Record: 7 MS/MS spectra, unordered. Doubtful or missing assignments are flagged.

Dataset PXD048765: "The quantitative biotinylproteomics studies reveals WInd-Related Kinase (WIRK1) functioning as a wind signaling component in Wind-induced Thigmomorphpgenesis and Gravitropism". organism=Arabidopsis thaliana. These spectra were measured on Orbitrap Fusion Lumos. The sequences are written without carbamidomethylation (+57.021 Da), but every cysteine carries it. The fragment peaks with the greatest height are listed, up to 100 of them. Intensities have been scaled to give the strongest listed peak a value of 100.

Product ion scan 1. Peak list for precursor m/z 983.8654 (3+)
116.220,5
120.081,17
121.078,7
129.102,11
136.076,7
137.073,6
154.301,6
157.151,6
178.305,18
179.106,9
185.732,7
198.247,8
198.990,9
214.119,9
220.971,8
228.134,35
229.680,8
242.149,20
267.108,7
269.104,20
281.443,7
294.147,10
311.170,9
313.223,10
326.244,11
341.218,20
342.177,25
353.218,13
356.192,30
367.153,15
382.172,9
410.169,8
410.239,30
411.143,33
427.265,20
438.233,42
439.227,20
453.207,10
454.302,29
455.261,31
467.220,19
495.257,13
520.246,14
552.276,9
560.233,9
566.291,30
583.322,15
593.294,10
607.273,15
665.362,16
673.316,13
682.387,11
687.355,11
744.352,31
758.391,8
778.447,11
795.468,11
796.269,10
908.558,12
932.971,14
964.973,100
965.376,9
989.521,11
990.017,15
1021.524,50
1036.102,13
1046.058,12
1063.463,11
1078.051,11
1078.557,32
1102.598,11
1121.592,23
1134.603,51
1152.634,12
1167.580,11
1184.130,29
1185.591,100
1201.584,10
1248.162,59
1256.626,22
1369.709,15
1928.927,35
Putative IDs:
- GALNVGAVLILPEGFELAPPDRISPEM(ox)K 0.99
Modified residues: oxidation on M27; Calculated mass: 2948.5681 Da; Precursor error: +2.1 ppm; Share of listed intensity explained: 67%; Bonds covered: 14 of 27; Organism: Arabidopsis thaliana; Precursor neutral mass: 2948.574 Da; Order taken from the database: G1-L3, G6-A7, P12-E16, P19-I23, P25-E26, M27-K28
Assignments: immonium F 120.081 | y1-H2O 129.102 | int NV 214.119 | int LN 228.134 | b3 242.149 | y2 294.147 | int VLI 326.244 | int GAVL 341.218 | int NVGA 342.177 | b4 356.192 | a5 427.265 | b5-NH3 438.233 | b5 455.261 | b6-NH3 495.257 | y4 520.246 | int PEGFE 560.233 | b7-NH3 566.291 | b7 583.322 | y10++ 593.294 | y5 607.273 | b8-NH3 665.362 | int PEGFEL 673.316 | b8 682.387 | b9-NH3 778.447 | b9 795.468 | b10 908.558 | y17-CH4SO++ 932.971 | y17++ 964.973 | y18-CH4SO++ 989.521 | y18-CH4SO++ M+1 990.017 | y18++ 1021.524 | y19-CH4SO++ 1046.058 | y19++ 1078.051 | y20-CH4SO++ 1102.598 | y10-CH4SO 1121.592 | y20++ 1134.603 | y10-H2O 1167.580 | y21++ 1184.130 | y10 1185.591 | y23++ 1248.162 | y11 1256.626 | y12 1369.709 | y17 1928.927

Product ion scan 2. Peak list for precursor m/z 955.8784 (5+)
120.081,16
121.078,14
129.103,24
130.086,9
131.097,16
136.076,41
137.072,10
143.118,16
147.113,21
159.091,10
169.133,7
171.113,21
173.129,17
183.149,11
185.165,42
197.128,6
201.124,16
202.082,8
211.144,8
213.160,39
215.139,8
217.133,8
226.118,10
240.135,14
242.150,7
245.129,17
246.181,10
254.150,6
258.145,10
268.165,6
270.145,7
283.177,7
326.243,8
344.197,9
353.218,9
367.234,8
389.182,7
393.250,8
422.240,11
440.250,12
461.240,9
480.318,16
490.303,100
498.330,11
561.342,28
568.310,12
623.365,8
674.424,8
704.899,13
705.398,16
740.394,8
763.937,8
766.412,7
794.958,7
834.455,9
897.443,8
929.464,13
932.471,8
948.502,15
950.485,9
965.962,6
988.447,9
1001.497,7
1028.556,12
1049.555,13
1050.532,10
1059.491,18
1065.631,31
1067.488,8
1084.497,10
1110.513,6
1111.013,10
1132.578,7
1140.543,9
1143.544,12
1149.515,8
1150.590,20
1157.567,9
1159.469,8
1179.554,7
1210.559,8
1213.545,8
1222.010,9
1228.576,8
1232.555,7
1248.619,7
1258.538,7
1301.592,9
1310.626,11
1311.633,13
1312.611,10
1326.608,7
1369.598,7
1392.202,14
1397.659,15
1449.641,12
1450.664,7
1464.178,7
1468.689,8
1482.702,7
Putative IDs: unknown
Precursor neutral mass: 4774.356 Da

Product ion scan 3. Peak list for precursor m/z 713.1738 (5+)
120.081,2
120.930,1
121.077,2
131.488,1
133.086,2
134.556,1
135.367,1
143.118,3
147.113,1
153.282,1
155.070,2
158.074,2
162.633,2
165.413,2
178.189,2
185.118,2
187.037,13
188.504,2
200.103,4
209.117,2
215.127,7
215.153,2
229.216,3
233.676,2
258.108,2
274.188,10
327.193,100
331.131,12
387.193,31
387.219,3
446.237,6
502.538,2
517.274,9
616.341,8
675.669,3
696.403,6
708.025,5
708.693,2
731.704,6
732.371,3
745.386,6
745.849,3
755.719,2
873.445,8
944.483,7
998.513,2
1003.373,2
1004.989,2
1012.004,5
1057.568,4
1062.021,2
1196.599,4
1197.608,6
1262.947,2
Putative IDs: unknown
Precursor neutral mass: 3560.833 Da

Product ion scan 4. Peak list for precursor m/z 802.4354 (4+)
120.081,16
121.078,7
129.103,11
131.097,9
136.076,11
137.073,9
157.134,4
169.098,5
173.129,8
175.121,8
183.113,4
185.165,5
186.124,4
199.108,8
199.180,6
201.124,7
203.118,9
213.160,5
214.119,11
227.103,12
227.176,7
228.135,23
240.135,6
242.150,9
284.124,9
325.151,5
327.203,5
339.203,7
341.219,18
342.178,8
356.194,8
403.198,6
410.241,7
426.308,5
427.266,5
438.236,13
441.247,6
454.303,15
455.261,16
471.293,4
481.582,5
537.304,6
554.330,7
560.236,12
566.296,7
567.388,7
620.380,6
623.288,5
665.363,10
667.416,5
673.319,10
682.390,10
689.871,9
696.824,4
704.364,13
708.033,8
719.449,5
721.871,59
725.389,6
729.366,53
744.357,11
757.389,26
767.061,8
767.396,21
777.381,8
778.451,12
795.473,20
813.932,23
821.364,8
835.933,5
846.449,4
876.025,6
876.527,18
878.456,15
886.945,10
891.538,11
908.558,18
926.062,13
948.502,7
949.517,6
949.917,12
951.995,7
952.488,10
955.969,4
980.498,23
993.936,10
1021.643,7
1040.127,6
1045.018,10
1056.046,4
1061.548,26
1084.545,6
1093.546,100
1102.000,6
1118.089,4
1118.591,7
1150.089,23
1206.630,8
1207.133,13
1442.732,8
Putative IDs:
- GALNVGAVLILPEGFELAPPDRISPEM(ox)KEK 0.99
Modified residues: oxidation on M27; Calculated mass: 3205.7057 Da; Precursor error: +2.1 ppm; Share of listed intensity explained: 73%; Bonds covered: 15 of 29; Organism: Arabidopsis thaliana; Precursor neutral mass: 3205.712 Da; Order taken from the database: G1-L3, G6-V8, P19-S24, P25-K30
Assignments: immonium F 120.081 | y1-H2O 129.103 | int AP 169.098 | int IS-CO 173.129 | int IS-H2O 183.113 | int VL-CO 185.165 | int NV-CO 186.124 | int PE-CO 199.108 | int LI-CO 199.180 | int IS 201.124 | int VL 213.160 | int NV 214.119 | int PE 227.103 | int LI 227.176 | int LN 228.135 | b3 242.150 | int PEG 284.124 | int LNV 327.203 | int GAVL 341.219 | int NVGA 342.178 | b4 356.194 | a5 427.266 | b5-NH3 438.236 | b5 455.261 | y12+++ 481.582 | int PEGFE 560.236 | b7-NH3 566.296 | b8-NH3 665.363 | int PEGFEL 673.319 | b8 682.390 | y12-CH4SO++ 689.871 | y12++ 721.871 | y13-CH4SO++ 725.389 | y19+++ 729.366 | y13++ 757.389 | y20+++ 767.061 | y20+++ M+1 767.396 | y6 777.381 | b9-NH3 778.451 | b9 795.473 | y14++ 813.932 | y15-CH4SO++ 846.449 | y15++ 878.456 | b10-NH3 891.538 | b10 908.558 | y17-CH4SO++ 948.502 | y16++ 951.995 | y16++ M+1 952.488 | y17++ 980.498 | b11 1021.643 | y18++ 1045.018 | y19-CH4SO++ 1061.548 | y19-H2O++ 1084.545 | y19++ 1093.546 | y20-CH4SO++ 1118.089 | y20-CH4SO++ M+1 1118.591 | y20++ 1150.089 | y21++ 1206.630 | y21++ M+1 1207.133 | y12 1442.732

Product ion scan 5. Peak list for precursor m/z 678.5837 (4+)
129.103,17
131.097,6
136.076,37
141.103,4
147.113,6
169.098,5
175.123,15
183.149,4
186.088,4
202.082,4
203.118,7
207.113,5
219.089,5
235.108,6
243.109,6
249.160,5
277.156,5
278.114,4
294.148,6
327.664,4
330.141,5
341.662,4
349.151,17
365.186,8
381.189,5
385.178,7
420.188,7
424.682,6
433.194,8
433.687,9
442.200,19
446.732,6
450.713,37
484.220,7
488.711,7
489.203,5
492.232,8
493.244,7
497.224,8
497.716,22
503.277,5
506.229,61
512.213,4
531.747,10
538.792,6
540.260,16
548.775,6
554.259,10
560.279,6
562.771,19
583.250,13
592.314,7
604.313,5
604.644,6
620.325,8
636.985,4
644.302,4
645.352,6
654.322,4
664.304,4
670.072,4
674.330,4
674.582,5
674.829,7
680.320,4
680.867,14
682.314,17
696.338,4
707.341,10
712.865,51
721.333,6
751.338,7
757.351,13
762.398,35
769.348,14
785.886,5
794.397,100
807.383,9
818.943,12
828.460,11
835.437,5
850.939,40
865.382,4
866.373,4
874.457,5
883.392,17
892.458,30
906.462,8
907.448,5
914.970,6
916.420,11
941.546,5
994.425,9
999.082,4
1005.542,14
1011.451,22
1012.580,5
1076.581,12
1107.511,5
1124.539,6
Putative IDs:
- KDHSDVSNQLYANYAIGKDVQAM(ox)K 0.99
Modified residues: oxidation on M23; Calculated mass: 2710.3021 Da; Precursor error: +1.3 ppm; Share of listed intensity explained: 78%; Bonds covered: 19 of 23; Precursor neutral mass: 2710.306 Da; Order taken from the database: K1-H3, S4-D5, A12-N13
Assignments: y1-H2O 129.103 | immonium Y 136.076 | y1 147.113 | int AN 186.088 | int SN 202.082 | int YA-CO 207.113 | int YA 235.108 | int NQ 243.109 | int LY-CO 249.160 | int LY 277.156 | int NY 278.114 | y2 294.148 | int SNQ 330.141 | b6++ 341.662 | int YAN 349.151 | y3 365.186 | b3 381.189 | b7++ 385.178 | int ANYA 420.188 | b8-H2O++ 433.194 | b8-NH3++ 433.687 | b8++ 442.200 | y8++ 446.732 | y4 493.244 | b9-H2O++ 497.224 | b9-NH3++ 497.716 | y9++ 503.277 | b9++ 506.229 | int YANY 512.213 | y10++ 538.792 | b10-NH3++ 554.259 | b10++ 562.771 | b5 583.250 | y5 592.314 | y11++ 620.325 | b11++ 644.302 | a6 654.322 | b6-H2O 664.304 | p-NH3++++ 674.330 | p-NH3++++ M+1 674.582 | p-NH3++++ M+2 674.829 | y13-CH4SO++ 680.867 | b6 682.314 | y6 707.341 | y13++ 712.865 | b7-H2O 751.338 | y14-CH4SO++ 762.398 | b7 769.348 | y14-NH3++ 785.886 | y14++ 794.397 | y15-CH4SO++ 818.943 | y8-CH4SO 828.460 | y7 835.437 | y15++ 850.939 | b8-H2O 865.382 | b8-NH3 866.373 | b8 883.392 | y8 892.458 | y16-NH3++ 906.462 | y16++ 914.970 | y9-CH4SO 941.546 | b9-NH3 994.425 | y9 1005.542 | b9 1011.451 | y10-CH4SO 1012.580 | y10 1076.581 | b10-NH3 1107.511 | b10 1124.539

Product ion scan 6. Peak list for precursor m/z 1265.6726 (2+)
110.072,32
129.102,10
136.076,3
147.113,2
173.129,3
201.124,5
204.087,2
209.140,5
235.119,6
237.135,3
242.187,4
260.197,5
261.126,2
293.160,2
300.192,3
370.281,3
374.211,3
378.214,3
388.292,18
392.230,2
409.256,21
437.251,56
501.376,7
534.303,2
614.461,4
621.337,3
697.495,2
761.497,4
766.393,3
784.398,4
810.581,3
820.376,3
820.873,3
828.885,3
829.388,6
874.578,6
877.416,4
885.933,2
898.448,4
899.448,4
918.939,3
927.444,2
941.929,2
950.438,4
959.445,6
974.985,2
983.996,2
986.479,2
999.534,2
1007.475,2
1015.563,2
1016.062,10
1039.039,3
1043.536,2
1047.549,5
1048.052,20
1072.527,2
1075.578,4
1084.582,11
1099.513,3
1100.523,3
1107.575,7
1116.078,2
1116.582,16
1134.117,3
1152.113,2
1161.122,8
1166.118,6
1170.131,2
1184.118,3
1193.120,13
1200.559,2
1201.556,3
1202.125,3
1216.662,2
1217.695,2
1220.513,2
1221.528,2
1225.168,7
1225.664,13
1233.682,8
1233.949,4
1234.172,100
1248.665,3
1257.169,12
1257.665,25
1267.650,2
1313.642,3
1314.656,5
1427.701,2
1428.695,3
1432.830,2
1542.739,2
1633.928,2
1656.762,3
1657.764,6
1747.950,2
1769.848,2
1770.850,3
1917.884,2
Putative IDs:
- SIVHPSYNSNTLNNDIM(ox)LIKLK 0.99
Modified residues: oxidation on M17; Calculated mass: 2529.3261 Da; Precursor error: +1.8 ppm; Share of listed intensity explained: 52%; Bonds covered: 18 of 21; Precursor neutral mass: 2529.331 Da; Order taken from the database: S1-I2, S9-N10, N14-D15
Assignments: immonium H 110.072 | y1-H2O 129.102 | immonium Y 136.076 | y1 147.113 | a2 173.129 | b2 201.124 | y2-H2O 242.187 | y2 260.197 | b3 300.192 | y3-H2O 370.281 | int IM(ox)L 374.211 | y3 388.292 | a4 409.256 | b4 437.251 | y4 501.376 | b5 534.303 | y5 614.461 | b6 621.337 | y6-CH4SO 697.495 | y6 761.497 | b7-H2O 766.393 | b7 784.398 | y7-CH4SO 810.581 | b15-NH3++ 820.376 | b15-NH3++ M+1 820.873 | b15++ 828.885 | y7 874.578 | b8 898.448 | b8 M+1 899.448 | b17-NH3++ 950.438 | y18-CH4SO++ 1015.563 | y18-NH3++ 1039.039 | y18++ 1047.549 | b10 1099.513 | b10 M+1 1100.523 | y19-NH3++ 1107.575 | y19++ 1116.078 | b11 1200.559 | b11 M+1 1201.556 | y10 1217.695 | p-CH4SO++ 1233.682 | p-NH3++ 1257.169 | p-NH3++ M+1 1257.665 | b12 1313.642 | b12 M+1 1314.656 | b13 1427.701 | b13 M+1 1428.695 | b15 1656.762 | b15 M+1 1657.764 | b16 1769.848 | b16 M+1 1770.850

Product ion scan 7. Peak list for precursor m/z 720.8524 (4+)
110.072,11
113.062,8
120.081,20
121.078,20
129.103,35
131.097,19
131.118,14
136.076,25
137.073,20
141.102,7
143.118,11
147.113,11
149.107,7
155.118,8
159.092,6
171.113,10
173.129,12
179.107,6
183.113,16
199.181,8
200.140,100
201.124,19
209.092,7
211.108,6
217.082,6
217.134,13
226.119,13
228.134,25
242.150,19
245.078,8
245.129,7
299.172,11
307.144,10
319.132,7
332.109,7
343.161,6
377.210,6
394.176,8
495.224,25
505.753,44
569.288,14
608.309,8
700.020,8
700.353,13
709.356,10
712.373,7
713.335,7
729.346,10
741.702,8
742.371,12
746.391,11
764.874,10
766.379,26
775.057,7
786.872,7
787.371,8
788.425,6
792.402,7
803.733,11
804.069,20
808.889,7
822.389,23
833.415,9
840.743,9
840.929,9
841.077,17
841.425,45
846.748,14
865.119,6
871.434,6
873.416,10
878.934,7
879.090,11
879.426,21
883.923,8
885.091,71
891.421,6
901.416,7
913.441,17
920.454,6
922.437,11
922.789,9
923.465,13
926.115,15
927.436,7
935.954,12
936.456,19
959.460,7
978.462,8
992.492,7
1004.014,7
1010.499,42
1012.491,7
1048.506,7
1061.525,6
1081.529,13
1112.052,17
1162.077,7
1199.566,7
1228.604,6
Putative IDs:
- NLDESVTDDKLREHFAPFGTITSCK 0.99
Modified residues: only the fixed ones; Calculated mass: 2879.3760 Da; Precursor error: +1.6 ppm; Share of listed intensity explained: 53%; Bonds covered: 18 of 24; Organism: Arabidopsis thaliana; Precursor neutral mass: 2879.380 Da; Order taken from the database: S5-V6, D9-H14
Assignments: immonium H 110.072 | immonium F 120.081 | y1-H2O 129.103 | y1 147.113 | int VT-CO 173.129 | int VT-H2O 183.113 | a2 200.140 | int VT 201.124 | b2-NH3 211.108 | int ES 217.082 | int PF-CO 217.134 | b2 228.134 | int DE 245.078 | int PF 245.129 | y2 307.144 | int DES 332.109 | b3 343.161 | y3 394.176 | y4 495.224 | y9++ 505.753 | y5 608.309 | y6 709.356 | y19+++ 741.702 | y7 766.379 | y21+++ 803.733 | y21+++ M+1 804.069 | y22+++ 846.748 | y23+++ 885.091 | b15-H2O++ 891.421 | y8 913.441 | y24+++ 922.789 | b16-NH3++ 927.436 | b16++ 935.954 | b16++ M+1 936.456 | y9-H2O 992.492 | y17++ 1004.014 | y9 1010.499 | y18++ 1061.525 | y10 1081.529 | y19++ 1112.052 | y11 1228.604